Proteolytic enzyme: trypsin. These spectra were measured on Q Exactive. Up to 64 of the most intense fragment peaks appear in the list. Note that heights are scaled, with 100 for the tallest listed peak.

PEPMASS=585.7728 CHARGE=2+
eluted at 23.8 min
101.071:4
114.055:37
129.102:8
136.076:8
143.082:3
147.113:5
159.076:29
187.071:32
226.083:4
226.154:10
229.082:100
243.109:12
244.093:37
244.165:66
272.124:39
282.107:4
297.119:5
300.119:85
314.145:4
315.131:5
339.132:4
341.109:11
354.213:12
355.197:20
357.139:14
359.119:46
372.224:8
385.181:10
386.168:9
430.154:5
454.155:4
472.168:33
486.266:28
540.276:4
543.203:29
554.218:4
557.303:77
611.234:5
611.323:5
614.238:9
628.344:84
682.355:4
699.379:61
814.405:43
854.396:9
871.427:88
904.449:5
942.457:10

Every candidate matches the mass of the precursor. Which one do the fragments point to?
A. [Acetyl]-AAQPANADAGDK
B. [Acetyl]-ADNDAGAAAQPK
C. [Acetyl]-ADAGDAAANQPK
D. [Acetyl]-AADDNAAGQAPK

The answer is C. Matched b and y fragment ions: 2 for A, 6 for B, 17 for C and 5 for D.

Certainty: firm, 99%
Ions assigned:
147.113 y1
244.165 y2
372.224 y3
486.266 y4
557.303 y5
628.344 y6
699.379 y7
814.405 y8
871.427 y9
942.457 y10
114.055 b1
229.082 b2
300.119 b3
357.139 b4
472.168 b5
543.203 b6
614.238 b7
129.102 y1-H2O
226.154 y2-H2O
354.213 y3-H2O
355.197 y3-NH3
540.276 y5-NH3
682.355 y7-NH3
854.396 y9-NH3
282.107 b3-H2O
339.132 b4-H2O
454.155 b5-H2O
272.124 a3
143.082 int. AA
159.076 int. DA-CO
187.071 int. DA
243.109 int. NQ
244.093 int. DAG
314.145 int. ANQ
315.131 int. AGDA
359.119 int. DAGD
385.181 int. AANQ
101.071 imm. Q